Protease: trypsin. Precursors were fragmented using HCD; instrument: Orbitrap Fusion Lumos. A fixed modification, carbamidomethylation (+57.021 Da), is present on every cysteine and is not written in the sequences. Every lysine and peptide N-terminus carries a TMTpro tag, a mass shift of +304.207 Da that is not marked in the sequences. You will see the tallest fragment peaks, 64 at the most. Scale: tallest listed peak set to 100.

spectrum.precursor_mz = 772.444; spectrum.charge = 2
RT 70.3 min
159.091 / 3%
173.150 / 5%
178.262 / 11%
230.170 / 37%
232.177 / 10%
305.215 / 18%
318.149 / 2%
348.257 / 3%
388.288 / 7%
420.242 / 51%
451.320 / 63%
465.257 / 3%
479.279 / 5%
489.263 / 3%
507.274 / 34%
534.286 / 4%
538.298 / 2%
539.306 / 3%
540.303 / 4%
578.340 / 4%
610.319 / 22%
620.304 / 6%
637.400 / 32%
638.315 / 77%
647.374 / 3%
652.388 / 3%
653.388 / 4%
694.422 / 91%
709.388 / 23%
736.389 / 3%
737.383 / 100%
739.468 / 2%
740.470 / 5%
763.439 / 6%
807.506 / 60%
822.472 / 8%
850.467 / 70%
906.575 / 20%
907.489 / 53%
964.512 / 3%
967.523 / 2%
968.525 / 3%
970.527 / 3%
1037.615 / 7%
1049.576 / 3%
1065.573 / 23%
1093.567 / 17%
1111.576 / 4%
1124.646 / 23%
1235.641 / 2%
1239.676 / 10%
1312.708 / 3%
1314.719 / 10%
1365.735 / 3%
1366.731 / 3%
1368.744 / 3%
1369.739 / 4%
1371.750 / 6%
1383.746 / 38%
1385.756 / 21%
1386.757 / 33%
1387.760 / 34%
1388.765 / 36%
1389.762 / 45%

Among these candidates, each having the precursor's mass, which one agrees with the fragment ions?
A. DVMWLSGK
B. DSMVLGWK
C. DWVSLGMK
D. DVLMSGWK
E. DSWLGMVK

B: DSMVLGWK. Ion matches (b and y): 4 for A, 14 for B, 4 for C, 9 for D and 6 for E.

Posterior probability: 99%
Fragment annotation:
  159.091 W immonium
  305.215 intact tag
  318.149 int SMV
  420.242 b1
  451.320 y1
  479.279 a2
  489.263 b2-H2O
  507.274 b2
  610.319 a3
  620.304 b3-H2O
  637.400 y2
  638.315 b3
  694.422 y3
  709.388 a4
  737.383 b4
  763.439 p-H2O++
  807.506 y4
  822.472 a5
  850.467 b5
  906.575 y5
  907.489 b6
  1037.615 y6
  1065.573 a7
  1093.567 b7
  1124.646 y7